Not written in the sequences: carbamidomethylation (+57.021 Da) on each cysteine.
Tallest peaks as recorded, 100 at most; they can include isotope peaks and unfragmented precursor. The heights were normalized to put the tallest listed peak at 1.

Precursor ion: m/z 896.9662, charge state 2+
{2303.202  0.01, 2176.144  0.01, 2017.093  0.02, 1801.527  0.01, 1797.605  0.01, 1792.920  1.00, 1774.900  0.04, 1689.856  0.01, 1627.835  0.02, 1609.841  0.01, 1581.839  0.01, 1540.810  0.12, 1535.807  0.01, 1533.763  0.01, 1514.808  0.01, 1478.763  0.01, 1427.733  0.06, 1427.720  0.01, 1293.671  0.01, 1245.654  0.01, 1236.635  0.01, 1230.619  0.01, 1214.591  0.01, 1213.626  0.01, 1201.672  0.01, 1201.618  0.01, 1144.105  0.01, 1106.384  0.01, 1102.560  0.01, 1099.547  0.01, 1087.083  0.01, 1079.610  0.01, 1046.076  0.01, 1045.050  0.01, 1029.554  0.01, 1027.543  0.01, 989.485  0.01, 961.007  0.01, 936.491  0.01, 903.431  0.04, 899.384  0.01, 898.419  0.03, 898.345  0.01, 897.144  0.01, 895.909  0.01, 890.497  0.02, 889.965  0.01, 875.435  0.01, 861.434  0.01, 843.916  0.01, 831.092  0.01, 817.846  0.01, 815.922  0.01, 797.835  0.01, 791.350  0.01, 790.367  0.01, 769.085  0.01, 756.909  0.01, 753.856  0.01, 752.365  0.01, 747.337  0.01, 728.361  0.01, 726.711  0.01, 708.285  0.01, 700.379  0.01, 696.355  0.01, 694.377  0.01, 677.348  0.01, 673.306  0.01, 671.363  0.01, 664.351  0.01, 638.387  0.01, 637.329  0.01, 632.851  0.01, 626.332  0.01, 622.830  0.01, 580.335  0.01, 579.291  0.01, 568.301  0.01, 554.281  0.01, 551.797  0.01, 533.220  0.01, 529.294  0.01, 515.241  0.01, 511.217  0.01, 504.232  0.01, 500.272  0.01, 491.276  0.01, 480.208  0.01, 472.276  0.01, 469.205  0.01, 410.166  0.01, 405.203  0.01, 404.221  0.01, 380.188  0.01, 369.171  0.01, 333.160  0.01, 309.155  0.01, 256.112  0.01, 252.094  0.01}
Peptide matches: {"TGVIEHEHPVNK(hib)ISF": 0.40, "another sequence or form": 0.60}
Precursor neutral mass: 1791.918 Da
Interpreted peaks: a5 at 472.276, b5 at 500.272, int(NK(hib)IS) at 529.294, y4 at 580.335, b6 at 637.329, int(PVNK(hib)I) at 638.387, y5-NH3 at 677.348, y5 at 694.377, a8 at 875.435, y7 at 890.497, b8 at 903.431, y8 at 1027.543, b10 at 1099.547, y10 at 1293.671, b12 at 1427.733, b13 at 1540.810, b14-H2O at 1609.841, b14 at 1627.835, p at 1792.920

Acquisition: The origin of the sample is Mus musculus. Peptides were generated by digestion with trypsin. The mass spectrometer used for acquisition was timsTOF Pro. Peaks come from MaxQuant's processed lists, in which most multiply charged fragments are given as 1+.